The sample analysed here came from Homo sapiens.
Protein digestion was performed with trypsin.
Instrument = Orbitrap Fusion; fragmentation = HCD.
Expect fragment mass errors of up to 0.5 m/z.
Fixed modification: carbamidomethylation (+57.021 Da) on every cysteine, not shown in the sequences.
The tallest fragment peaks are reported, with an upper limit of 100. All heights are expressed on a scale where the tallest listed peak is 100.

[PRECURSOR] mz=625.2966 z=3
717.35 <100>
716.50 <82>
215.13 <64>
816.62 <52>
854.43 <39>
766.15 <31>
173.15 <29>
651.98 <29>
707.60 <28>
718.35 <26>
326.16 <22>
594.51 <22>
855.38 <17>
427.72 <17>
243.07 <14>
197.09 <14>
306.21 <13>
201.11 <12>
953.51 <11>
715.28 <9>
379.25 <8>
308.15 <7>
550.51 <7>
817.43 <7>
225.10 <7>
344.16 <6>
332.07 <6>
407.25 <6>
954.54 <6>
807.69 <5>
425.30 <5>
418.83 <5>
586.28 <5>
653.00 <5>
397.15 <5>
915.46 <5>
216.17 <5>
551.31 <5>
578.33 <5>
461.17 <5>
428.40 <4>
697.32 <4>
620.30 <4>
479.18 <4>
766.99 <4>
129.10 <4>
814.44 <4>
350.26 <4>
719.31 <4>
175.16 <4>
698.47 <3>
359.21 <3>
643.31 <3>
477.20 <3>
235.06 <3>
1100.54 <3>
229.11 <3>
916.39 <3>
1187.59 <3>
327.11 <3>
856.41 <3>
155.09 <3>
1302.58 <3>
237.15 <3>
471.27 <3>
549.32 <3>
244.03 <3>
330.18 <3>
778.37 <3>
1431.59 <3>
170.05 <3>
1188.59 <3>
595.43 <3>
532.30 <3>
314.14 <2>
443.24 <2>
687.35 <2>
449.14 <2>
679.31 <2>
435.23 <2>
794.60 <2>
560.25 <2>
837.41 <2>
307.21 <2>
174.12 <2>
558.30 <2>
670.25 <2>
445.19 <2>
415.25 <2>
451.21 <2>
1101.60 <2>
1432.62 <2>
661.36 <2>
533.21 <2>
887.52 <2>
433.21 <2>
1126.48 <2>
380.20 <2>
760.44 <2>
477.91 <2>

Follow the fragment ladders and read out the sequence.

The precursor at m/z 625.2966, charge 3+, has a neutral mass of 1872.868 Da.

Reading the y ions from the C-terminus, with water plus a proton (19.018) as the start:
y1 175.16: +156.14 = R
y2 306.21: +131.05 = M
y3 435.23: +129.02 = E
y4 549.32: +114.09 = N
y5 620.30: +70.98 = A
y6 717.35: +97.05 = P
y7 854.43: +137.08 = H
y8 953.51: +99.08 = V
y9 1100.54: +147.03 = F
y10 1187.59: +87.05 = S
y11 1302.58: +114.99 = D
y12 1431.59: +129.01 = E
Whole peptide (MH+) minus the last y ion: 442.29 = a gap (residues unknown)

b series, N-terminal end first, starting from the mass of a proton (1.007):
b2 243.07: +242.06 = a gap that fits E + L/I, or K/Q + N (order open)
b4 443.24: +200.17 = a gap that fits A + E, or L/I + S, or T + V (order open)
b6 687.35: +244.11 = a gap that fits D + E, or F + P, or L/I + M, or M(+15.99) + P (order open)

Combined: [242.06][200.17]EDSFVHPANEMR. These steps give only the mass of each gap.

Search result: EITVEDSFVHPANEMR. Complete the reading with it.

EI weighs 242.127, for the gap of 242.06.
TV weighs 200.116, for the gap of 200.17.
Whole peptide: calculated 1872.868 Da, measured 1872.868.

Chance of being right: 0.99
Fragment assignments: y1 (175.16) | a2 (215.13) | b2 (243.07) | y2 (306.21) | b3-H2O (326.16) | y6++ (359.21) | b4-H2O (425.30) | y7++ (427.72) | y3 (435.23) | b4 (443.24) | y4-NH3 (532.30) | y4 (549.32) | y10++ (594.51) | y5 (620.30) | y11++ (651.98) | b6 (687.35) | y12-H2O++ (707.60) | y12++ (716.50) | y6 (717.35) | y6 iso1 (718.35) | y13++ (766.15) | y14++ (816.62) | y7-NH3 (837.41) | y7 (854.43) | y7 iso1 (855.38) | y8 (953.51) | y8 iso1 (954.54) | y9 (1100.54) | y9 iso1 (1101.60) | y10 (1187.59) | y10 iso1 (1188.59) | y11 (1302.58) | y12 (1431.59) | y12 iso1 (1432.62)